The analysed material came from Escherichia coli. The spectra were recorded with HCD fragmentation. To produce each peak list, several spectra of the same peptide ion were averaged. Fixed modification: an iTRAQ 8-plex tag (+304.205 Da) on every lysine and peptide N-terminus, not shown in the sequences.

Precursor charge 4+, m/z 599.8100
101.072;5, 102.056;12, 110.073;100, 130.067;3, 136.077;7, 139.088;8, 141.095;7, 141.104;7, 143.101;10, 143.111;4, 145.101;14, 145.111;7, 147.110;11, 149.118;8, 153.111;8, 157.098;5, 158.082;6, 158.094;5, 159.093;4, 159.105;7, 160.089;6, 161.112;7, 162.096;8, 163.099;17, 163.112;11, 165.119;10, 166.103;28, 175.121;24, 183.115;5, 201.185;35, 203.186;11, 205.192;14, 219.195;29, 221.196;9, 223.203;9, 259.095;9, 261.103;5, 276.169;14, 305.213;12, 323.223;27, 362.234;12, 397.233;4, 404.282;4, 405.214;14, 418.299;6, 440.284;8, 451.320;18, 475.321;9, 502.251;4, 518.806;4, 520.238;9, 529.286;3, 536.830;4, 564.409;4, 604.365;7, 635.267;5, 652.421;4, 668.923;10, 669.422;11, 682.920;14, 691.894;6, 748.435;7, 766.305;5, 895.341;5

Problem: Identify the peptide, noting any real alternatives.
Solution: GLETPLRPPVHEMDN(+0.98)ETR
Probability correct: 0.99
Next best: none found

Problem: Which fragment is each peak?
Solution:
| m/z | ion |
|---|---|
| 110.073 | H immonium |
| 175.121 | y1 |
| 682.920 | b10++ |
| 276.169 | y2 |
| 405.214 | y3 |
| 362.234 | b1 |
| 305.213 | intact tag |
| 102.056 | E immonium |
| 475.321 | b2 |
| 520.238 | y4 |
| 604.365 | b3 |
| 635.267 | y5 |
| 158.094 | y1-NH3 |
| 766.305 | y6 |
| 895.341 | y7 |

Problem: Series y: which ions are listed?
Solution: y1, y2, y3, y4, y5, y6 and y7.

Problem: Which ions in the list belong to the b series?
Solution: b1, b2, b3 and b10.

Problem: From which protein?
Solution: GTP cyclohydrolase 1 (folE, P0A6T5), residues 19 to 36.